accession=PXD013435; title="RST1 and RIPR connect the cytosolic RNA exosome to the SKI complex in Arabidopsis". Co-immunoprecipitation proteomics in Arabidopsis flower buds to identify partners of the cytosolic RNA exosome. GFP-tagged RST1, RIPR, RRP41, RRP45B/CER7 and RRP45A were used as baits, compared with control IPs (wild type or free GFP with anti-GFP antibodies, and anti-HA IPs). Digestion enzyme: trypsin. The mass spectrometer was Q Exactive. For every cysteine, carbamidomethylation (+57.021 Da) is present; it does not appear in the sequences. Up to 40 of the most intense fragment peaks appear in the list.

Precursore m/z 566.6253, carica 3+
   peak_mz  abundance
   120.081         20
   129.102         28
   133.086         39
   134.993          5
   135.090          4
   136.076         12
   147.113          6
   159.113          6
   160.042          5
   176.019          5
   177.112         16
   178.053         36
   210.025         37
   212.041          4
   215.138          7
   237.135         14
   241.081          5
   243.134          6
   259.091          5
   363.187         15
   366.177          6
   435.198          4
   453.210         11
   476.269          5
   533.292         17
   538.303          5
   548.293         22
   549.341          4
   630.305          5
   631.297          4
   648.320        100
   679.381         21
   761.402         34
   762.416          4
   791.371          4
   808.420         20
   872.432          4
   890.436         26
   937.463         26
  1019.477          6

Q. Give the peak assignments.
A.
- 147.113: y(1)
- 363.187: y(3)
- 476.269: y(4)
- 533.292: y(5)
- 648.320: y(6)
- 761.402: y(7)
- 237.135: b(2)
- 366.177: b(3)
- 453.210: b(4)
- 679.381: b(6)
- 808.420: b(7)
- 937.463: b(8)
- 129.102: y(1)-H2O
- 630.305: y(6)-H2O
- 631.297: y(6)-NH3
- 872.432: y(8)-H2O
- 435.198: b(4)-H2O
- 215.138: int. LE-CO
- 241.081: int. EE-H2O
- 243.134: int. LE
- 259.091: int. EE

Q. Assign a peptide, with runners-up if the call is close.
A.
1. VHESILEEIN(deam)GLSEK | 99%